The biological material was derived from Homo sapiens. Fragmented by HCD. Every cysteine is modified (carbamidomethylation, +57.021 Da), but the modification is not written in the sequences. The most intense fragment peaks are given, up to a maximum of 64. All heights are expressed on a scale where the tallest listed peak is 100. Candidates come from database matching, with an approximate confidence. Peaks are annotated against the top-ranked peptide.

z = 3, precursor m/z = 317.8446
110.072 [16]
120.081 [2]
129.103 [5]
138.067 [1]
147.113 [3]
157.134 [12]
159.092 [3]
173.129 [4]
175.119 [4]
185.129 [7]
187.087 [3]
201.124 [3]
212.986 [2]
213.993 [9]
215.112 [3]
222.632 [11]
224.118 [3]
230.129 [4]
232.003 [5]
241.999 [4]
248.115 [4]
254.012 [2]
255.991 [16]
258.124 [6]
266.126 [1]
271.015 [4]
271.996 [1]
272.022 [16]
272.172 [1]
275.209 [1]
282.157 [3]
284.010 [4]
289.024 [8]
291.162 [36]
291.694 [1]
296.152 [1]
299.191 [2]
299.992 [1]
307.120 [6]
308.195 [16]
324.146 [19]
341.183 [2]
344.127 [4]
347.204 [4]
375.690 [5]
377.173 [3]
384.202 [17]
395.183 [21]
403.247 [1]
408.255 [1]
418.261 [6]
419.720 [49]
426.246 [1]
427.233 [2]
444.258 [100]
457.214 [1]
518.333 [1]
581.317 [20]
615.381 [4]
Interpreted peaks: 175.119 -> y1, 347.204 -> y3, 444.258 -> y4, 222.632 -> y4++, 581.317 -> y5, 291.162 -> y5++, 384.202 -> y6++, 419.720 -> y7++, 185.129 -> b2, 426.246 -> y4-H2O, 427.233 -> y4-NH3, 282.157 -> y5-H2O++, 375.690 -> y6-NH3++, 157.134 -> a2, 230.129 -> internal AW-CO, 258.124 -> internal AW, 296.152 -> internal WH-CO, 324.146 -> internal WH, 395.183 -> internal AWH, 110.072 -> immonium H, 159.092 -> immonium W
Ranked matches:
1. IAWHPTAR (prob. 99%)
Formula: C44H66N14O10 | Calculated monoisotopic mass: 950.5086 Da | Bond coverage: 6 of 7 | Source protein: Coronin-1B (CORO1B, Q9BR76) | Protein positions: 138-145 | Species: Homo sapiens | Observed mass: 950.512 Da